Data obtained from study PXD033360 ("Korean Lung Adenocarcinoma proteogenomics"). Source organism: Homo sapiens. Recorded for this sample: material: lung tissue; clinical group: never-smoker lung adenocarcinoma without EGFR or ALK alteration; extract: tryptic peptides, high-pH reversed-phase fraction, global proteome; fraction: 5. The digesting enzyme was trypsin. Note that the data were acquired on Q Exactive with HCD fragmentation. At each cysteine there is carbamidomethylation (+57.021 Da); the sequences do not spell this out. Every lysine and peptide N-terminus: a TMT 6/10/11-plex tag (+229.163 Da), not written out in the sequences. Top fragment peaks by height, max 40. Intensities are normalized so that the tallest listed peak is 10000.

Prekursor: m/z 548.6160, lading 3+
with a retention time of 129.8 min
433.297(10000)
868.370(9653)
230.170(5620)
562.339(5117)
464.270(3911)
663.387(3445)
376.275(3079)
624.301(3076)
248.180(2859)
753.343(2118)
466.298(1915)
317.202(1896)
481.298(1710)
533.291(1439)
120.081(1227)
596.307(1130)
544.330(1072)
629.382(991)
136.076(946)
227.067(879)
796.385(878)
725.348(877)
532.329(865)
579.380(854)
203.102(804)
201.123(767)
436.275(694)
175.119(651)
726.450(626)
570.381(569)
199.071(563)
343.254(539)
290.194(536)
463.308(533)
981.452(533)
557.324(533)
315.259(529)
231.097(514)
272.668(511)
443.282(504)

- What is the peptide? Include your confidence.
  SFCEDLTEGK
Reliability: confident, 99%

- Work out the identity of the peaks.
  376.275: y1
433.297: y2
562.339: y3
663.387: y4
317.202: b1
464.270: b2
624.301: b3
753.343: b4
868.370: b5
981.452: b6
544.330: y3-H2O
272.668: y3-H2O++
436.275: a2
596.307: a3
725.348: a4
203.102: int. TE-CO
231.097: int. TE
120.081: imm. F
230.170: cleaved tag

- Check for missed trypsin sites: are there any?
  None were missed.